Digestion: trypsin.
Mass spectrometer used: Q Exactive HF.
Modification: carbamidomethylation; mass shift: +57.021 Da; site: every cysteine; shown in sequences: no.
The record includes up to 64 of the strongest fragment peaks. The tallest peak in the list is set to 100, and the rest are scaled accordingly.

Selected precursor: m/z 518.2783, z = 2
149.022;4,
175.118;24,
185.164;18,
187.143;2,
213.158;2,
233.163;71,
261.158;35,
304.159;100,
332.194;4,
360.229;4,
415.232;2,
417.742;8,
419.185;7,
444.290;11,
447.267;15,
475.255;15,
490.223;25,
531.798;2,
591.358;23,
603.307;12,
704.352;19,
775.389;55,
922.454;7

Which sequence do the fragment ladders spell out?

The precursor is at m/z 518.2783, its charge is 2+, and its neutral mass is 1034.542 Da.

y ions: C-terminus first, starting mass water plus a proton (19.018):
y1 175.118: +156.100 = R
y2 304.159: +129.041 = E
y3 419.185: +115.026 = D
y4 490.223: +71.038 = A
y5 603.307: +113.084 = L/I
y6 704.352: +101.045 = T
y7 775.389: +71.037 = A
y8 922.454: +147.065 = F
From: last y ion; to: whole peptide (MH+); difference: 113.10 = L/I

Beginning at a proton (1.007), read the b ions from the N-terminus:
b2 261.158: +260.151 = a gap, perhaps F + L/I
b3 332.194: +71.036 = A

The peptide matched here is LFATIADER; its mass is calculated as 1034.540 Da. The mass differences alone cannot distinguish L from I.

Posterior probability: 99%
Peak labels: y1 175.12, a2 233.16, b2 261.16, y2 304.16, b3 332.19, b4-H2O 415.23, y3 419.19, y4 490.22, y5 603.31, y6 704.35, y7 775.39, y8 922.45